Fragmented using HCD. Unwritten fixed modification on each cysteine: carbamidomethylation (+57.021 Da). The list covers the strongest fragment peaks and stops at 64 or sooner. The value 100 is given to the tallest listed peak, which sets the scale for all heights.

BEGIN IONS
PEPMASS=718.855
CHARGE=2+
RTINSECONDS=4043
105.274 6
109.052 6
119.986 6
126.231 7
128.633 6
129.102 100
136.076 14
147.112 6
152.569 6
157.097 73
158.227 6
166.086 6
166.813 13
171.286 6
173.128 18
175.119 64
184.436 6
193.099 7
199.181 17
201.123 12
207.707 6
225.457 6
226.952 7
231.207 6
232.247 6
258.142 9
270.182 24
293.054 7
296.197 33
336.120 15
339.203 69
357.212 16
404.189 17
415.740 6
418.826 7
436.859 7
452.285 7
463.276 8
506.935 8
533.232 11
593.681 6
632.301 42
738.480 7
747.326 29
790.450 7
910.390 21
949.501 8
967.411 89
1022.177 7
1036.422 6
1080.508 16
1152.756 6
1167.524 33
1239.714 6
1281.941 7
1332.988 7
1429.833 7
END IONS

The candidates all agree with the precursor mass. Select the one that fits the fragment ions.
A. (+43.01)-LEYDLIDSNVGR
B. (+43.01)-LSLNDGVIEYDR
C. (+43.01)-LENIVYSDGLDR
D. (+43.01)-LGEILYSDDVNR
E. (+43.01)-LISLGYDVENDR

(+43.01)-LISLGYDVENDR, option E. Matched b and y ions stand at 2 for A, 4 for B, 2 for C, 2 for D and 11 for E.

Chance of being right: 99%
Annotation: 129.102 a1, 136.076 imm(Y), 157.097 b1, 173.128 int(IS-CO), 175.119 y1, 201.123 int(IS), 258.142 int(SLG), 270.182 b2, 336.120 int(GYD), 339.203 b3-H2O, 357.212 b3, 404.189 y3, 452.285 b4-H2O, 533.232 y4, 632.301 y5, 747.326 y6, 910.390 y7, 967.411 y8, 1167.524 y10